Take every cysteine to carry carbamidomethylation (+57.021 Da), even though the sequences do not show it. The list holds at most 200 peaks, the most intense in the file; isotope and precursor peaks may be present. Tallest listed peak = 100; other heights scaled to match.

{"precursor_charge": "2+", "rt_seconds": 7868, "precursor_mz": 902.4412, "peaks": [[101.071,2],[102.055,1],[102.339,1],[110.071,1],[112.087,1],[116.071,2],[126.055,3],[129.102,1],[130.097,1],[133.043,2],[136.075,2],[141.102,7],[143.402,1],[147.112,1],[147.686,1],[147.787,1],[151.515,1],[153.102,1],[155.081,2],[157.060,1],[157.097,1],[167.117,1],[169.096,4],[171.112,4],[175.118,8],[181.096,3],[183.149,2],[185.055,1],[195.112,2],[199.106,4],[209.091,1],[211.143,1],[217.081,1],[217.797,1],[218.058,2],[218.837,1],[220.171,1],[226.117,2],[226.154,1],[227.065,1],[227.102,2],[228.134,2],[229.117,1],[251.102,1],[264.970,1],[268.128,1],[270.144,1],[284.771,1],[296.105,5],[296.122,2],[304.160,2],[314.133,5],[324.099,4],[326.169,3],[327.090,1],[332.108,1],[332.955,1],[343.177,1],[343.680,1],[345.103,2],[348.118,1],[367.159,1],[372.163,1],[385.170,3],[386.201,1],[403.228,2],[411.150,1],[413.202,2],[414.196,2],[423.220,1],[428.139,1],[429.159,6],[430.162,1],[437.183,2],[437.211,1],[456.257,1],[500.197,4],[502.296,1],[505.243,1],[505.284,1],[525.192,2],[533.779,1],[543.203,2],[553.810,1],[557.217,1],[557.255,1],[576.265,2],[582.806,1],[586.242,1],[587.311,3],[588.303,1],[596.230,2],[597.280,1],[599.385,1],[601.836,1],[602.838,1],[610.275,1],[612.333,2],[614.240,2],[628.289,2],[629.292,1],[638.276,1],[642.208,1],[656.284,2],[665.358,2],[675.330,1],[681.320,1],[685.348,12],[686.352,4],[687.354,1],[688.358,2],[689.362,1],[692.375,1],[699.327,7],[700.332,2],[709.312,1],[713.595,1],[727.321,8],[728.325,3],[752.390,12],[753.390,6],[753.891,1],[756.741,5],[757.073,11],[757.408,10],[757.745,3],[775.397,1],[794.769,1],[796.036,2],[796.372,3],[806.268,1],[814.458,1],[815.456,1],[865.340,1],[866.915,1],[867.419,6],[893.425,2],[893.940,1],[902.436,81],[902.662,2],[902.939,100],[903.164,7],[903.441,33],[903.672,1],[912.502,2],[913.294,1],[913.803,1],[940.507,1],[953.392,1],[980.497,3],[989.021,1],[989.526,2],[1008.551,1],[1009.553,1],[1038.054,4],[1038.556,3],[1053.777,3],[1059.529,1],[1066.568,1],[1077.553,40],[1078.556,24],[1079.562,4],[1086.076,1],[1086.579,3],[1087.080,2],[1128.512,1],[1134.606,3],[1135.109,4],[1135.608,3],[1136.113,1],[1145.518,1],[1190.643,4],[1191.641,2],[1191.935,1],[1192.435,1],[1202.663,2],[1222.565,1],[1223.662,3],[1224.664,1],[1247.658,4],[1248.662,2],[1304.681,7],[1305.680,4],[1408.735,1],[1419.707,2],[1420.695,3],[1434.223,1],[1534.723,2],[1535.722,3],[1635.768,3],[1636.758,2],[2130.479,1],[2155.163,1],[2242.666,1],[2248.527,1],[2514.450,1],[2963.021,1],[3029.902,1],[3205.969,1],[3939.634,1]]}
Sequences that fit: {"APTDDGGLPIDSYVVER": 0.99}
Modifications: none | Chemical formula: C78H122N20O29 | Precursor mass error: -0.4 ppm | Explained intensity: 66% | Taxon: Brugia malayi | Neutral mass: 1802.868 Da
Peak annotations: 175.118 [y1] | 304.160 [y2] | 403.228 [y3] | 502.296 [y4] | 665.358 [y5] | 752.390 [y6] | 867.419 [y7] | 980.497 [y8] | 1077.553 [y9] | 1190.643 [y10] | 1247.658 [y11] | 1304.681 [y12] | 1419.707 [y13] | 1534.723 [y14] | 1635.768 [y15] | 866.915 [y16++] | 169.096 [b2] | 270.144 [b3] | 385.170 [b4] | 500.197 [b5] | 557.217 [b6] | 614.240 [b7] | 727.321 [b8] | 386.201 [y3-NH3] | 587.311 [y10-NH3++] | 367.159 [b4-H2O] | 596.230 [b7-H2O] | 709.312 [b8-H2O] | 141.102 [a2] | 586.242 [a7] | 699.327 [a8] | 893.425 [precursor-H2O++] | 902.436 [precursor++] | 171.112 [internal-GL] | 181.096 [internal-PT-H2O] | 183.149 [internal-LP-CO] | 199.106 [internal-PT] | 211.143 [internal-LP] | 217.081 [internal-TD] | 228.134 [internal-GGL] | 229.117 [internal-ID] | 251.102 [internal-SY] | 296.122 [internal-PTD-H2O] | 314.133 [internal-PTD] | 326.169 [internal-PID] | 332.108 [internal-TDD] | 345.103 [internal-DDGG] | 413.202 [internal-PIDS] | 429.159 [internal-PTDD] | 543.203 [internal-PTDDGG] | 576.265 [internal-PIDSY] | 675.330 [internal-PIDSYV] | 102.055 [immonium E] | 112.087 [immonium R-NH3] | 136.075 [immonium Y] | 430.162 [internal-PTDD 13C] | 700.332 [a8 13C] | 728.325 [b8 13C] | 753.390 [y6 13C] | 902.939 [precursor++ 13C] | 903.441 [precursor++ 13C2] | 1078.556 [y9 13C] | 1079.562 [y9 13C2] | 1191.641 [y10 13C] | 1248.662 [y11 13C] | 1305.680 [y12 13C] | 1535.722 [y14 13C] | 1636.758 [y15 13C]

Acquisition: Taxon: Brugia malayi. Recorded for this sample: material: whole worms; time: adult male; treatment: PNGase F deglycosylation in 18O water; extract: total tryptic peptides (no enrichment). The proteins had been digested by trypsin. The spectra were recorded on Q Exactive.